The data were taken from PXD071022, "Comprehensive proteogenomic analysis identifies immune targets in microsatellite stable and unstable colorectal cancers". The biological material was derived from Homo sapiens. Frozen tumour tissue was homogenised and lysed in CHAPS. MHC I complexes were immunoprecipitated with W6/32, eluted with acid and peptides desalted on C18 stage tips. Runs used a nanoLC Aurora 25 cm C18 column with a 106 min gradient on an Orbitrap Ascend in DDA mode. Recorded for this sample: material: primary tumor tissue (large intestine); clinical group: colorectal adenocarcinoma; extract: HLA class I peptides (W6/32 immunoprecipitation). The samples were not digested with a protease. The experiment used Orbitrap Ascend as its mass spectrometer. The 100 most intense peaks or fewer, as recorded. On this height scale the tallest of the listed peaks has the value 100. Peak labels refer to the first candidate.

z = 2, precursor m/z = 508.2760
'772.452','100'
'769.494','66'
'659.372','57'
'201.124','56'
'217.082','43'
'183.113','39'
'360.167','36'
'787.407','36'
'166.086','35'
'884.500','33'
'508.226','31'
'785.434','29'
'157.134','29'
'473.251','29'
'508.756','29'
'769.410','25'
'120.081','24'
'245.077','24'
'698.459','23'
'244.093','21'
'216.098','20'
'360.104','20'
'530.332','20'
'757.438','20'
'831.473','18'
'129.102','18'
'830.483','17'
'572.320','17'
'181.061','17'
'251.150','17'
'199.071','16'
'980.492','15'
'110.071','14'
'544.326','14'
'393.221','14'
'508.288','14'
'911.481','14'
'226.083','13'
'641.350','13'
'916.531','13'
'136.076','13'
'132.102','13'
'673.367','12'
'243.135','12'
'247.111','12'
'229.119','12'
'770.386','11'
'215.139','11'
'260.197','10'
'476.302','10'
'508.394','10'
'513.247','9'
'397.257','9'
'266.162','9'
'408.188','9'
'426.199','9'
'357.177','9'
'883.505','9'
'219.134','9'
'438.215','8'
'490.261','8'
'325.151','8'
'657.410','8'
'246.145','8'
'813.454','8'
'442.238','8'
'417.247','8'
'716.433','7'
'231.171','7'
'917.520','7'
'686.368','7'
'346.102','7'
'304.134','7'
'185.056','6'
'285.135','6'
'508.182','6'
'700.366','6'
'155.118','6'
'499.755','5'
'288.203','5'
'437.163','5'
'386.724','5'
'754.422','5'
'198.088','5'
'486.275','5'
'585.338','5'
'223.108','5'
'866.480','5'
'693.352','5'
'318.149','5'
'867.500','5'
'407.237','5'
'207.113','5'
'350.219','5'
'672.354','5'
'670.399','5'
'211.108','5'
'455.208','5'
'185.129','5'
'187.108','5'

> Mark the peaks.
132.102 y1 +L; 288.203 y2 +R; 417.247 y3 +E; 530.332 y4 +I; 659.372 y5 +E; 772.452 y6 +L; 244.093 b2 +NE; 357.177 b3 +L; 226.083 b2-H2O; 216.098 a2

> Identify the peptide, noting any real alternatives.
NELEIERL (99%)
Likely interfering peptide: DEDLFHKL/2 at m/z 508.76, with 245.077 b2; 260.197 y2; 360.104 b3; 397.257 y3; 544.326 y4; 657.410 y5